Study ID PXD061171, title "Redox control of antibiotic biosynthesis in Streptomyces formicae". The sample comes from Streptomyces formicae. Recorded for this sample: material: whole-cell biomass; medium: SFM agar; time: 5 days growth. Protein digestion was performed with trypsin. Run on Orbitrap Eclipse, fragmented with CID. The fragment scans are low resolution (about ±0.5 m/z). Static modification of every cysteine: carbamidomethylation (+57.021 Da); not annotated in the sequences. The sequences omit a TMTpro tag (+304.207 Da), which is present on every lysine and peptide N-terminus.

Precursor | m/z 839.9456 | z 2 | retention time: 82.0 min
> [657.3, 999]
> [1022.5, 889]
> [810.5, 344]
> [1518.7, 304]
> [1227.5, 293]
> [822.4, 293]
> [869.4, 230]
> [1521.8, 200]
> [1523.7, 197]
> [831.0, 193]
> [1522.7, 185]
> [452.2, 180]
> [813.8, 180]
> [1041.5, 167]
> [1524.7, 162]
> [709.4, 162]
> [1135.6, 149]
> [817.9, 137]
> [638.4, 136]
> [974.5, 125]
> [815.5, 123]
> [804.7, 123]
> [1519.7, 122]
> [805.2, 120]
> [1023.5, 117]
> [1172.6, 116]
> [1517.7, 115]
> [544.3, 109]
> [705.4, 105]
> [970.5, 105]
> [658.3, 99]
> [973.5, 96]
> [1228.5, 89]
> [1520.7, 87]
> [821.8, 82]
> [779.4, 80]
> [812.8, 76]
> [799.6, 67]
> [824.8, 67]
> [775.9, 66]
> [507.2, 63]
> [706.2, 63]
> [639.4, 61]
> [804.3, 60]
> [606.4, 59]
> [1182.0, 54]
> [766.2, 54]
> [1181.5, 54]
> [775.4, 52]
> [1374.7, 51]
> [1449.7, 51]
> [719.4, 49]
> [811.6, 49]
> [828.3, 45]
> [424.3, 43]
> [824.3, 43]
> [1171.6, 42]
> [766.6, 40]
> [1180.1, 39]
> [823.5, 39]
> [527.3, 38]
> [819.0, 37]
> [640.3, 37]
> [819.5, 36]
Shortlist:
1. FWATPDLPGSQR, near certain, 99%
PTMs: only the fixed ones; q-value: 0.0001; Observed mass: 1677.877 Da
Marked peaks: 424.3 a1, 452.2 b1, 527.3 y5-NH3, 544.3 y5, 638.4 b2, 657.3 y6, 658.3 y6 13C, 709.4 b3, 810.5 b4, 811.6 b4 13C, 831.0 parent-H2O++, 869.4 y8, 970.5 y9, 1022.5 b6, 1041.5 y10, 1135.6 b7, 1227.5 y11, 1228.5 y11 13C